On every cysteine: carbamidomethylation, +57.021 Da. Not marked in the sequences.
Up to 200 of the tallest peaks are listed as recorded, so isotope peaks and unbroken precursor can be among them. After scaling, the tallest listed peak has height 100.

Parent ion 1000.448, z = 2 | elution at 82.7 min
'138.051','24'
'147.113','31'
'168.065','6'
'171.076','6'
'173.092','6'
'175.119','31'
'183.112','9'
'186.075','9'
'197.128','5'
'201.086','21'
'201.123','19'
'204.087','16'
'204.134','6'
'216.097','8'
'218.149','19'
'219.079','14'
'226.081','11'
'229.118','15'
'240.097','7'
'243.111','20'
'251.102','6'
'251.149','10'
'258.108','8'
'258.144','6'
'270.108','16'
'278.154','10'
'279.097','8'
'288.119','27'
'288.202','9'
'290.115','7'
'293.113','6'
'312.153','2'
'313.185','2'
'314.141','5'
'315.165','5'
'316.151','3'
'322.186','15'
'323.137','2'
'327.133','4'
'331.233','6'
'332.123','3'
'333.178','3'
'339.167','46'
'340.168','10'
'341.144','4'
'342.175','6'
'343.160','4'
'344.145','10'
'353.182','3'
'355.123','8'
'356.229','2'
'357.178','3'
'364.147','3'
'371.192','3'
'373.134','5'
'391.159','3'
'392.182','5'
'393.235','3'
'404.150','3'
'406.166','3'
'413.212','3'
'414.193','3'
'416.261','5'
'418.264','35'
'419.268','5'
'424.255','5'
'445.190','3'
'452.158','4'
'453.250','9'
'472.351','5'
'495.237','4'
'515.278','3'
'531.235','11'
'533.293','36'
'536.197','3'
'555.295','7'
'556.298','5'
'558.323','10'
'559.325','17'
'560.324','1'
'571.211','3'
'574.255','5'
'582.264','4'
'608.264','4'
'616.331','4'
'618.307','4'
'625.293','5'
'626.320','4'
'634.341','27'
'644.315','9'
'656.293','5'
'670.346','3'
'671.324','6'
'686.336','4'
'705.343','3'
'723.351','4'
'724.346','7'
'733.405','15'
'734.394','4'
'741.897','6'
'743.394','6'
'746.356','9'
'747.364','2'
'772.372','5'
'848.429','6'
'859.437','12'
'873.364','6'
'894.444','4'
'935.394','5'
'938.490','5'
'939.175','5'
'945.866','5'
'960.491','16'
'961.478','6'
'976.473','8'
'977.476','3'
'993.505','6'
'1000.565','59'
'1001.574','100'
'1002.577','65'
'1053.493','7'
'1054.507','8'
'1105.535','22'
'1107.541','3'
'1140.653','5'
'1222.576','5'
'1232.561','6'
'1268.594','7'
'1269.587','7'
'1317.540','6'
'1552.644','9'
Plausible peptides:
1) AESMANQYEQDVTN[+0.9840]SIAK 99%
Monoisotopic mass: 1998.8841 Da
Matched intensity: 27%
Backbone bonds with an ion: 12 of 17
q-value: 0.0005
From protein: ATP synthase subunit b (G4VJX8)
Order not shown by the fragments: A1-E2, M4-Q7, E9-Q10
Annotation:
147.113  y1
218.149  y2
331.233  y3
418.264  y4
533.293  y5
634.341  y6
733.405  y7
848.429  y8
1105.535  y10
1268.594  y11
201.086  b2
288.119  b3
201.123  y2-NH3
515.278  y5-H2O
616.331  y6-H2O
270.108  b3-H2O
173.092  a2
290.115  int SMA
316.151  int DVT
343.160  int QDV
355.123  int EQD-H2O
373.134  int EQD
536.197  int YEQD
419.268  y4 M+1
1269.587  y11 M+1

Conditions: Taxon: Schistosoma mansoni. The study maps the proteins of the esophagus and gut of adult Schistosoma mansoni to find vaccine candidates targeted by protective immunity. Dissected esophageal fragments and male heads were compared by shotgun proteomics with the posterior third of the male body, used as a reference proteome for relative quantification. Experimental condition: material: male head; time: adult, 45 days after mouse infection; sex: male. The enzyme used for digestion was trypsin.